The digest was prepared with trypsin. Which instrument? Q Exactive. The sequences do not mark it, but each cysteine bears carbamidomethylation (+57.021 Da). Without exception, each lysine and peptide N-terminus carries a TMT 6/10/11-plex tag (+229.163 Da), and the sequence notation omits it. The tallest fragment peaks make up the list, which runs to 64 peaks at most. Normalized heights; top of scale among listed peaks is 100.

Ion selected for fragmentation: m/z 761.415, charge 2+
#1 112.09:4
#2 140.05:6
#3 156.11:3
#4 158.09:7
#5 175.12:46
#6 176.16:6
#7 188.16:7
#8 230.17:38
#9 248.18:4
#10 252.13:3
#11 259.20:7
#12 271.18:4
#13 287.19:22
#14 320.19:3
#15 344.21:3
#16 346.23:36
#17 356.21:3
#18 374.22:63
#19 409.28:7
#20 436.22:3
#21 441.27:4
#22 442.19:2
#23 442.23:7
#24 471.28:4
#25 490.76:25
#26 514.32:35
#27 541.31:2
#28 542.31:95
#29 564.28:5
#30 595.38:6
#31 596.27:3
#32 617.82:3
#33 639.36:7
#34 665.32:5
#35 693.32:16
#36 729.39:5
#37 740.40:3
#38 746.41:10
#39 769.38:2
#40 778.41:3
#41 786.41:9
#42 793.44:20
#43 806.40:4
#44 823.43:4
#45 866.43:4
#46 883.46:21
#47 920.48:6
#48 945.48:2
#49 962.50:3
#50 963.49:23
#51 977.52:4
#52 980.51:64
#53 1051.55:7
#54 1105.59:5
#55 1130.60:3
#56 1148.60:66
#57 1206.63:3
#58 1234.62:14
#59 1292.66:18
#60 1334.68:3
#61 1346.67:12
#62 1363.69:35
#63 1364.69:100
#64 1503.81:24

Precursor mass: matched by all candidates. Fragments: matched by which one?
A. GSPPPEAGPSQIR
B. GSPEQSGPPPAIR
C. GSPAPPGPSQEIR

C, sequence GSPAPPGPSQEIR.

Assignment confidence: 0.99
Peak identities:
- 542.31: b4
- 1148.60: y11
- 980.51: y9
- 374.22: b2
- 175.12: y1
- 230.17: intact tag
- 346.23: a2
- 514.32: a4
- 490.76: y9 2+
- 963.49: y9-NH3
- 287.19: b1
- 883.46: y8
- 793.44: b7
- 1234.62: b11
- 786.41: y7
- 639.36: b5
- 1051.55: y10
- 442.23: y8 2+
- 259.20: a1
- 158.09: y1-NH3
- 729.39: y6
- 1105.59: b10
- 564.28: int(PPGPSQ)
- 271.18: y2-NH3
- 977.52: b9
- 112.09: immonium R-NH3
- 866.43: y8-NH3
- 471.28: b3
- 356.21: b2-H2O
- 962.50: y9-H2O
- 252.13: int(PPG)
- 436.22: int(PPGPS)
- 1206.63: a11
- 1130.60: y11-H2O
- 596.27: int(PGPSQE)
- 769.38: y7-NH3
- 442.19: int(PSQE)